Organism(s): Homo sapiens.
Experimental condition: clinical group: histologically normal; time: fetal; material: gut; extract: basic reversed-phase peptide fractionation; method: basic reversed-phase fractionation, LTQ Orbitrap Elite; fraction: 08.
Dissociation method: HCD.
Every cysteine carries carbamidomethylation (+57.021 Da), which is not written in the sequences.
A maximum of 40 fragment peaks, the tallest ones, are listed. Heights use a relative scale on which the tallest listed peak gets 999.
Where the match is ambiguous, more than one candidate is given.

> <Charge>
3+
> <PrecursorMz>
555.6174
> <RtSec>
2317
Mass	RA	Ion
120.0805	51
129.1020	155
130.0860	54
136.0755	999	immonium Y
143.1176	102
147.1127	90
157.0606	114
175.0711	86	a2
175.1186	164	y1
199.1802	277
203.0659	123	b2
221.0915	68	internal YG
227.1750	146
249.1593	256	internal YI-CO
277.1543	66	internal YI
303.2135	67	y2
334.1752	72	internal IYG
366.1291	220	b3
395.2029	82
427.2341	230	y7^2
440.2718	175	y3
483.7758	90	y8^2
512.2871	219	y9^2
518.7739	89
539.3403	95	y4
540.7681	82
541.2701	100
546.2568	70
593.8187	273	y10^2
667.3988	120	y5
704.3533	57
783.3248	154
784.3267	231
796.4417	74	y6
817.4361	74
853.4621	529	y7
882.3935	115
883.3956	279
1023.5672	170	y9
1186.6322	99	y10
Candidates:
1) SDYIYGIGEQVHKR 99%
Mods: none; Formula: C74H113N21O23; Mass error: -0.9 ppm; Backbone bonds with an ion: 12 of 13; Observed mass: 1663.830 Da